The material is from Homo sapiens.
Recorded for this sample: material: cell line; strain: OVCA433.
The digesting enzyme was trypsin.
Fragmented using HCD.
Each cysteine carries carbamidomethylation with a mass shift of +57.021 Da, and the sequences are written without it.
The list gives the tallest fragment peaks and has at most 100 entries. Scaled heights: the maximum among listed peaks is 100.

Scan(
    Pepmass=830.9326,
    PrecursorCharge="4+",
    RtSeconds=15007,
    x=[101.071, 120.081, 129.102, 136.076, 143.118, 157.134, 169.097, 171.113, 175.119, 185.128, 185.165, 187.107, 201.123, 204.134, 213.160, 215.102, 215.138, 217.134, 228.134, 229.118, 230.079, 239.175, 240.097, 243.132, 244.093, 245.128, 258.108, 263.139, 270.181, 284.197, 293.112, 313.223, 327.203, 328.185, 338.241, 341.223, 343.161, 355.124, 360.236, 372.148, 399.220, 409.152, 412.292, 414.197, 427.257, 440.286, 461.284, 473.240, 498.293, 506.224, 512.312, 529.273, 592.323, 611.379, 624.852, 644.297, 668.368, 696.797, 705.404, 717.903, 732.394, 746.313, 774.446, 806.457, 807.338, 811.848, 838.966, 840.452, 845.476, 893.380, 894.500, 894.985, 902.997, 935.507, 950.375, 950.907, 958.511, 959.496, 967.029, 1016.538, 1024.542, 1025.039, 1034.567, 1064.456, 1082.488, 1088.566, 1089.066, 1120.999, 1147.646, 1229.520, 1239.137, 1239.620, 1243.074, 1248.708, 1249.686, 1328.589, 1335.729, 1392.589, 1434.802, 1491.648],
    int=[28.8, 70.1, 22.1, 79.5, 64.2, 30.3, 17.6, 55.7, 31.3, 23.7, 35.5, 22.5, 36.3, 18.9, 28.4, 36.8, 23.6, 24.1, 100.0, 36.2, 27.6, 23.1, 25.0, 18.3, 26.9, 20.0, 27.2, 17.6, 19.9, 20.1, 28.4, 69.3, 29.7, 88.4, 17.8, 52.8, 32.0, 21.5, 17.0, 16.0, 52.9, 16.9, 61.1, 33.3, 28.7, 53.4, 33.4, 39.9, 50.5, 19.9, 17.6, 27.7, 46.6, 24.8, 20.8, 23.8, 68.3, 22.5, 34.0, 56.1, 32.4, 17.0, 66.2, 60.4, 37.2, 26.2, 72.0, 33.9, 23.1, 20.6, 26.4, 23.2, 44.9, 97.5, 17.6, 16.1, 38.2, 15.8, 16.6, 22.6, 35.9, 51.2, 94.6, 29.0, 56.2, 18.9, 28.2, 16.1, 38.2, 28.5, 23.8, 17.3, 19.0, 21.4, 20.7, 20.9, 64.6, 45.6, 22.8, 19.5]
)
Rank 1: GLGLVYELGNEQDQQELVSTLVETLMTGKR
Confidence: very high
Mods: none
Elemental formula: C143H238N38O50S
Monoisotopic mass: 3319.6970 Da
Mass error: +1.3 ppm
Share of listed intensity explained: 62%
Bond coverage: 25 of 29
Organism: Homo sapiens
Peak labels: 101.07: imm(Q); 136.08: imm(Y); 143.12: a2; 169.10: int(VS-18); 171.11: b2; 175.12: y1; 185.17: int(LV-28); 187.11: int(VS); 201.12: int(VE-28); 213.16: int(LV); 215.14: int(TL); 228.13: b3; 229.12: int(VE); 240.10: int(EQ-18); 243.13: int(EL); 244.09: int(NE); 258.11: int(EQ); 263.14: int(VY); 270.18: int(GLV); 284.20: int(LGL); 293.11: int(YE); 313.22: a4; 341.22: b4; 360.24: y3; 372.15: int(NEQ); 412.29: a5; 414.20: int(ELGN); 440.29: b5; 461.28: y4; 592.32: y5; 624.85: y11^2+; 668.37: y12^2+; 705.40: y6; 717.90: y13^2+; 732.39: b7; 774.45: y14^2+; 806.46: y7; 838.97: y15^2+; 845.48: b8; 903.00: y16^2+; 935.51: y8; 958.51: y17-17^2+; 967.03: y17^2+; 1016.54: b10; 1024.54: y18^2+; 1025.04: y18^2+ iso1; 1034.57: y9; 1088.57: y19^2+; 1089.07: y19^2+ iso1; 1147.65: y10; 1248.71: y11; 1335.73: y12; 1434.80: y13
Another precursor seems to contribute: VDIVAINDPFIDLNYMVYM(+15.99)FQYDSTHGK (4+, m/z 831.90): 204.13: y2; 215.10: b2; 328.19: b3; 427.26: b4; 498.29: b5; 529.27: y5; 611.38: b6; 644.30: y6; 840.45: b8; 1082.49: y9; 1229.52: y10; 1392.59: y11; 1491.65: y12